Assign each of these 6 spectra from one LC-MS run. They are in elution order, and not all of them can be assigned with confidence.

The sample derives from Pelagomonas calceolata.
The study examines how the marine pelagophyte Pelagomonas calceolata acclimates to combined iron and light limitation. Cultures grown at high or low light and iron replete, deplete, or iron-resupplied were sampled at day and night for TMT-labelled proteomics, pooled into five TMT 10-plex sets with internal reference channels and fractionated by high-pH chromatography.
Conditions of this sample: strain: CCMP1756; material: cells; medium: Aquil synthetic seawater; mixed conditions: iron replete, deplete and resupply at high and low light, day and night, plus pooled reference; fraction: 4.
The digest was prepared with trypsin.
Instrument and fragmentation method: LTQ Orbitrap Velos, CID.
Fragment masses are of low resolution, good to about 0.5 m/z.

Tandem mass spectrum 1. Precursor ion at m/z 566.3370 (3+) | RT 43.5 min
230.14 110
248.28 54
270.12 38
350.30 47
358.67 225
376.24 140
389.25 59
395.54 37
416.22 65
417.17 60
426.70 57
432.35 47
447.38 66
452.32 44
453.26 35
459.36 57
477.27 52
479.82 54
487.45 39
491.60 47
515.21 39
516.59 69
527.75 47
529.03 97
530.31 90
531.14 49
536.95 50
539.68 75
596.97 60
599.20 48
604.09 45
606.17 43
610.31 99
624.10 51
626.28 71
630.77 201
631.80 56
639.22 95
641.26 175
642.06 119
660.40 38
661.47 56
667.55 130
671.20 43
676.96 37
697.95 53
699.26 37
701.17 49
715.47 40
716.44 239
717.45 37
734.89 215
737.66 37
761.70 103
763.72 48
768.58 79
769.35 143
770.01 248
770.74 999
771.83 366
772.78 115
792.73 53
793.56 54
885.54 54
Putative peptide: unknown

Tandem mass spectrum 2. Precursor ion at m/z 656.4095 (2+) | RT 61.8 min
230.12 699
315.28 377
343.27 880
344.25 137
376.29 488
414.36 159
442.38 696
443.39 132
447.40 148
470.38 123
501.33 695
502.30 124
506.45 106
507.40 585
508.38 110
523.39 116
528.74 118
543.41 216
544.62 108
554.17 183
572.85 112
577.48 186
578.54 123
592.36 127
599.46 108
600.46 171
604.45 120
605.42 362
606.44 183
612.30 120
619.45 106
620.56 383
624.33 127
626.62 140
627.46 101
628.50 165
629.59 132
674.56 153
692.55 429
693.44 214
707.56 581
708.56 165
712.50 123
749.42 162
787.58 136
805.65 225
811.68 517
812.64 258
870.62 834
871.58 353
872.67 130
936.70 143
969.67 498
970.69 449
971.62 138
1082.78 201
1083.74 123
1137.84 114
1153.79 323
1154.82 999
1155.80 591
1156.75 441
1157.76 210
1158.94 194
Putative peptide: (tmt)-LVYSIMK(tmt) (95%)
Calculated mass: 1310.8038 Da
Assigned peaks: 315.28 a1, 343.27 b1, 376.29 y1, 414.36 a2, 442.38 b2, 443.39 b2 iso1, 507.40 y2, 508.38 y2 iso1, 577.48 a3, 605.42 b3, 606.44 b3 iso1, 620.56 y3, 674.56 b4-H2O, 692.55 b4, 693.44 b4 iso1, 707.56 y4, 708.56 y4 iso1, 787.58 b5-H2O, 805.65 b5, 870.62 y5, 871.58 y5 iso1, 936.70 b6, 969.67 y6

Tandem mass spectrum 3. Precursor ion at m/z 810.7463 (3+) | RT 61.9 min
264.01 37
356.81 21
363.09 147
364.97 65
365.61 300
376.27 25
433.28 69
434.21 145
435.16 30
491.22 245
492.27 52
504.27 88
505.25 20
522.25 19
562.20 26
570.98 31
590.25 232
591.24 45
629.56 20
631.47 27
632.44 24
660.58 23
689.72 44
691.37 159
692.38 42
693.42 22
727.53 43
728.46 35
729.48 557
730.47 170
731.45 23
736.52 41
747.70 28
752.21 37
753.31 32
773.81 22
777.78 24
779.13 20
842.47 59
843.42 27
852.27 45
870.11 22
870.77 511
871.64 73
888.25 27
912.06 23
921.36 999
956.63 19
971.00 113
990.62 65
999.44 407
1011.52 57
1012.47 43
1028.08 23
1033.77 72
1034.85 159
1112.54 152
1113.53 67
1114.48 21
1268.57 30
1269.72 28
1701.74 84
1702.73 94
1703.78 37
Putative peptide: no confident match

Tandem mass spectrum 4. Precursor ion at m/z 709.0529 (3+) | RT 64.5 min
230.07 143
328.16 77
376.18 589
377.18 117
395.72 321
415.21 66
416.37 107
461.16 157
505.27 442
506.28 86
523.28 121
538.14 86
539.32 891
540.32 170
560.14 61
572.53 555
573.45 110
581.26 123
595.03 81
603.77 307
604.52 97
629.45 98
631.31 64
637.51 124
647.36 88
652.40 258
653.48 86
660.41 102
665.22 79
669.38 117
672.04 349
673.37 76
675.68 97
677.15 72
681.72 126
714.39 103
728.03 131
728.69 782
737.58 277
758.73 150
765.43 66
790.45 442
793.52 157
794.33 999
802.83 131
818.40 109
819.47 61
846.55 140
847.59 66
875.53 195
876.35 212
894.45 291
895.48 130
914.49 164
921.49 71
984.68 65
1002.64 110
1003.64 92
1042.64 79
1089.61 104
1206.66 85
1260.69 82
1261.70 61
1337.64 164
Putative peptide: (tmt)-QGTPTPMMAESLLYK(tmt) (90%)
Calculated mass: 2124.1365 Da
Assigned peaks: 376.18 y1, 377.18 y1 iso1, 415.21 b2, 539.32 y2, 540.32 y2 iso1, 572.53 b9²⁺, 637.51 b10²⁺, 652.40 y3, 653.48 y3 iso1, 672.04 b11-H2O²⁺, 714.39 b5, 728.69 b12-H2O²⁺, 737.58 b12²⁺, 765.43 y4, 794.33 b13²⁺ or b6-NH3, 875.53 b14²⁺ or y14-H2O²⁺

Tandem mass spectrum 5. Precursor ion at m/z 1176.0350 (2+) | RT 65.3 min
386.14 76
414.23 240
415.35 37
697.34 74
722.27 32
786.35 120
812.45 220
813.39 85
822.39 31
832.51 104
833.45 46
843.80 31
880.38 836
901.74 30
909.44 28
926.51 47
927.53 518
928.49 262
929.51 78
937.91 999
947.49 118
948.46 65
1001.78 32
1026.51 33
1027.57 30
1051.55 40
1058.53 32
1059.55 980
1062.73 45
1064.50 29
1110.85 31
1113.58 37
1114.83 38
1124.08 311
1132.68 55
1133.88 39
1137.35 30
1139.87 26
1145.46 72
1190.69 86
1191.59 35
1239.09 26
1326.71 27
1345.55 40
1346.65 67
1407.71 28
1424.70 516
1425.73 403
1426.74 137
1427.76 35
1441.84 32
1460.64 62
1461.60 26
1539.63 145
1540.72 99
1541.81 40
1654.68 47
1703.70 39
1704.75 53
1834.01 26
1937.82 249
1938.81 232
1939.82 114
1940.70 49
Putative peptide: (tmt)-ALPGEDDVRGWFADDQDES (99%)
Calculated mass: 2350.0552 Da
Assigned peaks: 414.23 b2, 415.35 b2 iso1, 697.34 b5, 812.45 b6, 813.39 b6 iso1, 822.39 b13²⁺, 880.38 b14²⁺, 909.44 b7-H2O, 926.51 y8, 927.53 b7, 928.49 b7 iso1, 937.91 b15²⁺, 1026.51 b8, 1407.71 b11-H2O, 1424.70 y12, 1539.63 y13, 1540.72 y13 iso1, 1654.68 y14, 1937.82 y17, 1938.81 y17 iso1

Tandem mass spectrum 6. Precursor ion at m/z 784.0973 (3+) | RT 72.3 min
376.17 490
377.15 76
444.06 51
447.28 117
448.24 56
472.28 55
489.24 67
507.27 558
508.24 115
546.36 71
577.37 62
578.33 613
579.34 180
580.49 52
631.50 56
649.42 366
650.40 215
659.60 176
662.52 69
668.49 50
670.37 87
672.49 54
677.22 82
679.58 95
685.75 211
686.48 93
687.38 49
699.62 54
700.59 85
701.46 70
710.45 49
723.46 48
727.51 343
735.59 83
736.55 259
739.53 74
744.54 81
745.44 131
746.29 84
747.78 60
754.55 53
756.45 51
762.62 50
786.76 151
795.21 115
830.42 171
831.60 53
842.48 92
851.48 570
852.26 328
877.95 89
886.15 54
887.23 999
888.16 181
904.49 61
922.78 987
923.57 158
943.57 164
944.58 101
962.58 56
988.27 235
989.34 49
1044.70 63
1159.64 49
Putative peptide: (tmt)-DVGPTMLTDGTATVIAAMK(tmt) (99%)
Calculated mass: 2349.2689 Da
Assigned peaks: 376.17 y1, 377.15 y1 iso1, 489.24 y2-H2O, 507.27 y2, 508.24 y2 iso1, 578.33 y3, 579.34 y3 iso1, 649.42 y4, 659.60 b11²⁺, 736.55 b13-H2O²⁺, 744.54 y5-H2O, 745.44 b13²⁺ or y5-NH3, 795.21 b14²⁺, 830.42 b6, 831.60 b6 iso1, 842.48 b15-H2O²⁺, 851.48 b15²⁺, 877.95 b16-H2O²⁺, 887.23 b16²⁺, 922.78 b17²⁺, 943.57 b7, 962.58 y7, 988.27 b18²⁺, 1159.64 b9